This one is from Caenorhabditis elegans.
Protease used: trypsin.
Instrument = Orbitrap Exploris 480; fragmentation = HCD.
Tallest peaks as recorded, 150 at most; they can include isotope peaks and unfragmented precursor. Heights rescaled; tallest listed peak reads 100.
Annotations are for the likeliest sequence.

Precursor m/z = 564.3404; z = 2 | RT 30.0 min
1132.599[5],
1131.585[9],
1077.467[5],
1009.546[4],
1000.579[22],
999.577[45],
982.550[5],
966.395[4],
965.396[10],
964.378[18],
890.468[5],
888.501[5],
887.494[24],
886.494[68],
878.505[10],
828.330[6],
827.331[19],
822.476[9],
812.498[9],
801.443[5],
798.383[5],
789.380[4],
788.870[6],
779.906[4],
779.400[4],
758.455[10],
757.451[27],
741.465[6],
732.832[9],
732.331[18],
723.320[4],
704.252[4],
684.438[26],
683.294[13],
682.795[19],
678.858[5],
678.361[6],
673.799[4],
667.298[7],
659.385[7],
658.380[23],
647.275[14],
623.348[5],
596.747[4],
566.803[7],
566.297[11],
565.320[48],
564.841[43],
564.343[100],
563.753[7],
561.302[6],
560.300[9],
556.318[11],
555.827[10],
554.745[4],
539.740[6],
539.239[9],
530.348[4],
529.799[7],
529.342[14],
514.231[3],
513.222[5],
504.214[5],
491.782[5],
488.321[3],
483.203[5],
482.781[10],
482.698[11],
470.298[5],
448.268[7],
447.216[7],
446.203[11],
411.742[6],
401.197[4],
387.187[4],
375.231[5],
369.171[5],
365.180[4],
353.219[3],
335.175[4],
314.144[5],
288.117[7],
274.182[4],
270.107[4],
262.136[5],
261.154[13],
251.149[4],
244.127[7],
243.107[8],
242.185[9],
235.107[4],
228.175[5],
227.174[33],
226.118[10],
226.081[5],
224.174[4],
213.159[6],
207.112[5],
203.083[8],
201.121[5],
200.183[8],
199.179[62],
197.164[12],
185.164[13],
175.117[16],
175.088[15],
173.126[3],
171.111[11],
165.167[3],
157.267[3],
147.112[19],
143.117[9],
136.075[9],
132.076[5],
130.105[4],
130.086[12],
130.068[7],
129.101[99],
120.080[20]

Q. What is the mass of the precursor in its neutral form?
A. Take the m/z, subtract 1.00728, multiply what remains by 2, and you get 1126.666 Da.

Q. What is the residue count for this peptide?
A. A total of 10 residues.

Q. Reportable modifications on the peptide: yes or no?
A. None.

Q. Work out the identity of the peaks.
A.
mz,ion
175.12,y1 +R
274.18,y2 +V
529.34,y5 +AAI
658.38,y6 +E
757.45,y7 +V
886.49,y8 +E
999.58,y9 +L
242.19,b2 +KL
470.30,b4 +EV
982.55,y9-NH3
491.78,y9-NH3++
224.17,b2-H2O
353.22,b3-H2O
555.83,precursor-NH3++
564.34,precursor++
530.35,y5 isotope
564.84,precursor++ isotope
659.39,y6 isotope
758.46,y7 isotope
887.49,y8 isotope
888.50,y8 2nd isotope
1000.58,y9 isotope

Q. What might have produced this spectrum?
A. KLEVEAAIVR
Estimated probability: 0.99